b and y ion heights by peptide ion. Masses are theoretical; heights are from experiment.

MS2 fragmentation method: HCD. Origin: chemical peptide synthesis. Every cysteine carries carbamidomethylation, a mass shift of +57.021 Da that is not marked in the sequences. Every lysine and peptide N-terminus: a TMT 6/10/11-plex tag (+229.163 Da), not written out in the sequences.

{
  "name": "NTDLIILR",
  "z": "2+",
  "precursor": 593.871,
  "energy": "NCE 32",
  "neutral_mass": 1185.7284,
  "ms2": [
  {"mz": 175.1190, "intensity": 999, "annotation": "y1+"},
  {"mz": 288.2030, "intensity": 50, "annotation": "y2+"},
  {"mz": 344.2131, "intensity": 70, "annotation": "b1+"},
  {"mz": 401.2871, "intensity": 40, "annotation": "y3+"},
  {"mz": 445.2608, "intensity": 50, "annotation": "b2+"},
  {"mz": 560.2878, "intensity": 410, "annotation": "b3+"},
  {"mz": 627.4552, "intensity": 340, "annotation": "y5+"},
  {"mz": 673.3718, "intensity": 250, "annotation": "b4+"},
  {"mz": 742.4822, "intensity": 50, "annotation": "y6+"},
  {"mz": 786.4559, "intensity": 480, "annotation": "b5+"},
  {"mz": 899.5400, "intensity": 280, "annotation": "b6+"},
  {"mz": 1012.6240, "intensity": 230, "annotation": "b7+"}
]
}

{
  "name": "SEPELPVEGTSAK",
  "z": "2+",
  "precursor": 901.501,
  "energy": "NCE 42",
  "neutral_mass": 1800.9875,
  "ms2": [
  {"mz": 317.2022, "intensity": 679, "annotation": "b1+"},
  {"mz": 376.2757, "intensity": 509, "annotation": "y1+"},
  {"mz": 446.2448, "intensity": 999, "annotation": "b2+"},
  {"mz": 447.3128, "intensity": 230, "annotation": "y2+"},
  {"mz": 534.3448, "intensity": 220, "annotation": "y3+"},
  {"mz": 543.2976, "intensity": 130, "annotation": "b3+"},
  {"mz": 635.3926, "intensity": 80, "annotation": "y4+"},
  {"mz": 672.3402, "intensity": 819, "annotation": "b4+"},
  {"mz": 692.4140, "intensity": 260, "annotation": "y5+"},
  {"mz": 785.4243, "intensity": 250, "annotation": "b5+"},
  {"mz": 821.4566, "intensity": 160, "annotation": "y6+"},
  {"mz": 882.4770, "intensity": 30, "annotation": "b6+"},
  {"mz": 920.5250, "intensity": 40, "annotation": "y7+"},
  {"mz": 981.5454, "intensity": 40, "annotation": "b7+"},
  {"mz": 1017.5778, "intensity": 260, "annotation": "y8+"},
  {"mz": 1110.5880, "intensity": 20, "annotation": "b8+"},
  {"mz": 1130.6619, "intensity": 30, "annotation": "y9+"},
  {"mz": 1356.7572, "intensity": 30, "annotation": "y11+"}
]
}

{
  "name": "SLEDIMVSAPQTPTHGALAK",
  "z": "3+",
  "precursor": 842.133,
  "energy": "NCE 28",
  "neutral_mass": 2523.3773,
  "ms2": [
  {"mz": 317.2022, "intensity": 30, "annotation": "b1+"},
  {"mz": 376.2757, "intensity": 130, "annotation": "y1+"},
  {"mz": 413.2608, "intensity": 260, "annotation": "y6++"},
  {"mz": 430.2863, "intensity": 40, "annotation": "b2+"},
  {"mz": 447.3128, "intensity": 180, "annotation": "y2+"},
  {"mz": 463.7847, "intensity": 20, "annotation": "y7++"},
  {"mz": 512.3110, "intensity": 609, "annotation": "y8++"},
  {"mz": 559.3289, "intensity": 50, "annotation": "b3+"},
  {"mz": 560.3969, "intensity": 120, "annotation": "y3+"},
  {"mz": 562.8349, "intensity": 230, "annotation": "y9++"},
  {"mz": 626.8642, "intensity": 10, "annotation": "y10++"},
  {"mz": 631.4340, "intensity": 130, "annotation": "y4+"},
  {"mz": 674.3558, "intensity": 270, "annotation": "b4+"},
  {"mz": 675.3906, "intensity": 999, "annotation": "y11++"},
  {"mz": 688.4555, "intensity": 490, "annotation": "y5+"},
  {"mz": 710.9091, "intensity": 120, "annotation": "y12++"},
  {"mz": 754.4252, "intensity": 150, "annotation": "y13++"},
  {"mz": 787.4399, "intensity": 300, "annotation": "b5+"},
  {"mz": 803.9594, "intensity": 60, "annotation": "y14++"},
  {"mz": 825.5144, "intensity": 130, "annotation": "y6+"},
  {"mz": 869.4796, "intensity": 90, "annotation": "y15++"},
  {"mz": 918.4804, "intensity": 300, "annotation": "b6+"},
  {"mz": 918.9718, "intensity": 140, "annotation": "b15++"},
  {"mz": 926.0216, "intensity": 160, "annotation": "y16++"},
  {"mz": 947.4825, "intensity": 80, "annotation": "b16++"},
  {"mz": 983.0011, "intensity": 100, "annotation": "b17++"},
  {"mz": 983.5351, "intensity": 100, "annotation": "y17++"},
  {"mz": 1017.5488, "intensity": 230, "annotation": "b7+"},
  {"mz": 1023.6149, "intensity": 490, "annotation": "y8+"},
  {"mz": 1039.5431, "intensity": 70, "annotation": "b18++"},
  {"mz": 1075.0616, "intensity": 40, "annotation": "b19++"},
  {"mz": 1104.5808, "intensity": 170, "annotation": "b8+"},
  {"mz": 1124.6625, "intensity": 60, "annotation": "y9+"},
  {"mz": 1175.6179, "intensity": 350, "annotation": "b9+"},
  {"mz": 1349.7739, "intensity": 180, "annotation": "y11+"},
  {"mz": 1400.7292, "intensity": 50, "annotation": "b11+"},
  {"mz": 1507.8430, "intensity": 20, "annotation": "y13+"}
]
}

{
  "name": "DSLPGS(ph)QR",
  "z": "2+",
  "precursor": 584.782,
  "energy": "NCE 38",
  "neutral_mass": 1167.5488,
  "ms2": [
  {"mz": 175.1190, "intensity": 659, "annotation": "y1+"},
  {"mz": 303.1775, "intensity": 170, "annotation": "y2+"},
  {"mz": 345.1971, "intensity": 260, "annotation": "b1+"},
  {"mz": 432.2292, "intensity": 430, "annotation": "b2+"},
  {"mz": 545.3132, "intensity": 999, "annotation": "b3+"},
  {"mz": 642.3660, "intensity": 70, "annotation": "b4+"},
  {"mz": 699.3875, "intensity": 80, "annotation": "b5+"}
]
}

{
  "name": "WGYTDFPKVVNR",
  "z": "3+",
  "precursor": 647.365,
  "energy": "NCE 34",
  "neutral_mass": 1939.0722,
  "ms2": [
  {"mz": 175.1190, "intensity": 90, "annotation": "y1+"},
  {"mz": 289.1619, "intensity": 10, "annotation": "y2+"},
  {"mz": 416.2495, "intensity": 60, "annotation": "b1+"},
  {"mz": 471.3083, "intensity": 80, "annotation": "y6++"},
  {"mz": 473.2710, "intensity": 20, "annotation": "b2+"},
  {"mz": 544.8425, "intensity": 999, "annotation": "y7++"},
  {"mz": 602.3560, "intensity": 20, "annotation": "y8++"},
  {"mz": 636.3343, "intensity": 40, "annotation": "b3+"},
  {"mz": 652.8798, "intensity": 20, "annotation": "y9++"},
  {"mz": 727.3976, "intensity": 60, "annotation": "b8++"},
  {"mz": 734.4115, "intensity": 20, "annotation": "y10++"},
  {"mz": 737.3820, "intensity": 10, "annotation": "b4+"},
  {"mz": 762.9222, "intensity": 120, "annotation": "y11++"},
  {"mz": 776.9318, "intensity": 50, "annotation": "b9++"},
  {"mz": 826.4661, "intensity": 20, "annotation": "b10++"},
  {"mz": 852.4089, "intensity": 390, "annotation": "b5+"},
  {"mz": 883.4875, "intensity": 90, "annotation": "b11++"},
  {"mz": 941.6094, "intensity": 20, "annotation": "y6+"},
  {"mz": 999.4774, "intensity": 20, "annotation": "b6+"},
  {"mz": 1088.6777, "intensity": 10, "annotation": "y7+"}
]
}

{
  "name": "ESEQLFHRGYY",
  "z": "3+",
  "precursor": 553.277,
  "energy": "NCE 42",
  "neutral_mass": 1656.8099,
  "ms2": [
  {"mz": 182.0812, "intensity": 90, "annotation": "y1+"},
  {"mz": 345.1445, "intensity": 20, "annotation": "y2+"},
  {"mz": 348.1666, "intensity": 50, "annotation": "y5++"},
  {"mz": 359.2128, "intensity": 320, "annotation": "b1+"},
  {"mz": 421.7008, "intensity": 20, "annotation": "y6++"},
  {"mz": 446.2448, "intensity": 470, "annotation": "b2+"},
  {"mz": 558.2671, "intensity": 190, "annotation": "y4+"},
  {"mz": 575.2874, "intensity": 999, "annotation": "b3+"},
  {"mz": 628.8329, "intensity": 20, "annotation": "b8++"},
  {"mz": 657.3436, "intensity": 20, "annotation": "b9++"},
  {"mz": 695.3260, "intensity": 460, "annotation": "y5+"},
  {"mz": 703.3460, "intensity": 709, "annotation": "b4+"},
  {"mz": 816.4301, "intensity": 130, "annotation": "b5+"},
  {"mz": 842.3944, "intensity": 440, "annotation": "y6+"},
  {"mz": 955.4785, "intensity": 150, "annotation": "y7+"},
  {"mz": 963.4985, "intensity": 40, "annotation": "b6+"},
  {"mz": 1083.5370, "intensity": 30, "annotation": "y8+"}
]
}